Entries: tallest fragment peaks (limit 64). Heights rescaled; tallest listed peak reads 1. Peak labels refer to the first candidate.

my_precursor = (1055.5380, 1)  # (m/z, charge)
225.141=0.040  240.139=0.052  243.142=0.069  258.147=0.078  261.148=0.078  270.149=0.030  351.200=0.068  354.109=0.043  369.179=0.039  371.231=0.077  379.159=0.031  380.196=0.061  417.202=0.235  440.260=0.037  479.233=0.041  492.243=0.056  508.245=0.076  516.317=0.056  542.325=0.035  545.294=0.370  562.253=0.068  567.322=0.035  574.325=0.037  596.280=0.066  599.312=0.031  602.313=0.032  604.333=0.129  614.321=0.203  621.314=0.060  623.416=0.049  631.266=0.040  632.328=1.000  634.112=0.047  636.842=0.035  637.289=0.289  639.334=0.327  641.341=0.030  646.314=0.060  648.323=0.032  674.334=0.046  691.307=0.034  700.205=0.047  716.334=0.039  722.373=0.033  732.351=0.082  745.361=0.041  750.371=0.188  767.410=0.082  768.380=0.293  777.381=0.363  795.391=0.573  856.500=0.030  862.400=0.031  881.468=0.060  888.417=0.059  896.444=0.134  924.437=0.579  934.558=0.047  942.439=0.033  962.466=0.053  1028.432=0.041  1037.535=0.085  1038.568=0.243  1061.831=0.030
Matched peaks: 261.148 = y2, 639.334 = y5, 768.380 = y6, 881.468 = y7, 417.202 = b4, 545.294 = b5, 632.328 = b6, 795.391 = b7, 924.437 = b8, 750.371 = y6-H2O, 614.321 = b6-H2O, 777.381 = b7-H2O, 604.333 = a6, 896.444 = a8, 1037.535 = parent-H2O, 240.139 = int. EK-H2O, 258.147 = int. EK, 371.231 = int. LEK, 508.245 = int. EKSY
Shortlist:
1. SSLEKSYEL, 0.99
PTMs: none | Share of listed intensity explained: 66% | Order not shown by the fragments: none

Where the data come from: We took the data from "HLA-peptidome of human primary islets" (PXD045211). Species sampled: Homo sapiens. Conditions of this sample: material: pancreatic islets; clinical group: non-diabetic donor; treatment: none (untreated); extract: HLA class I-bound peptides (W6/32 immunoprecipitation). A protease was not used on the sample before the peptides were measured. Acquisition instrument: timsTOF SCP.